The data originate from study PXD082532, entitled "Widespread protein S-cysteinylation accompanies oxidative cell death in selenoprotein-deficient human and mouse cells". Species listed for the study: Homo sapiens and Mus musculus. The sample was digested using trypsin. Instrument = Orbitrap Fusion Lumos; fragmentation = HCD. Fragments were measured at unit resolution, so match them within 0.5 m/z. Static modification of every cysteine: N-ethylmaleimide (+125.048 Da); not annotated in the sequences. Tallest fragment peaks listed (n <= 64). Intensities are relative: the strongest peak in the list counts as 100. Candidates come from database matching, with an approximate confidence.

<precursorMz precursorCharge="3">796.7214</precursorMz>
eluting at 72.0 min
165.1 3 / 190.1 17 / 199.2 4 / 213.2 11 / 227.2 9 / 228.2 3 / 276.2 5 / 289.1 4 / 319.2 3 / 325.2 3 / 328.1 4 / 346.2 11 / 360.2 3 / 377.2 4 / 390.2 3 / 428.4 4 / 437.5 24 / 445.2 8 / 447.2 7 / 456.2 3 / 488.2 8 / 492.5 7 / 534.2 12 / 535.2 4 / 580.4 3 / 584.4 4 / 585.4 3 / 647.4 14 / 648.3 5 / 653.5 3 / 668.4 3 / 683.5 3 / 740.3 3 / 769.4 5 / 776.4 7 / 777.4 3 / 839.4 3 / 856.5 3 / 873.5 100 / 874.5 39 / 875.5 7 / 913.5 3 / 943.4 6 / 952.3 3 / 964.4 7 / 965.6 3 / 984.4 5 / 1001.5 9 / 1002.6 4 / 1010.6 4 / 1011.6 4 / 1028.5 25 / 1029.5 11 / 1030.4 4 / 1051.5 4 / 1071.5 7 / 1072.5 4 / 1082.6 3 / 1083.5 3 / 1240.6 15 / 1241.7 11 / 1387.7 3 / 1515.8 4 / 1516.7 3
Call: [Acetyl]-M[Oxidation]VGVKPVGSDPDFQPELSGAGSR, probability 99%
Precursor mass error: -0.1 ppm | Share of listed intensity explained: 72% | Bonds covered: 16 of 22 | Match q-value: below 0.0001 | Observed mass: 2387.142 Da | Order not fixed by the main ion series: K5-V7, G8-S9, P11-D12, G21-R23
Peaks accounted for: 319.2 (y3), 390.2 (y4), 447.2 (y5), 534.2 (y6), 647.4 (y7), 776.4 (y8), 873.5 (y9), 437.5 (y9++), 1001.5 (y10), 190.1 (b1), 289.1 (b2), 346.2 (b3), 445.2 (b4), 769.4 (b7), 913.5 (b9), 1028.5 (b10), 1240.6 (b12), 1387.7 (b13), 1515.8 (b14), 856.5 (y9-NH3), 328.1 (b3-H2O), 1010.6 (b10-H2O), 1011.6 (b10-NH3), 535.2 (y6 M+1), 648.3 (y7 M+1), 777.4 (y8 M+1), 874.5 (y9 M+1), 1002.6 (y10 M+1), 1029.5 (b10 M+1), 1241.7 (b12 M+1), 1516.7 (b14 M+1)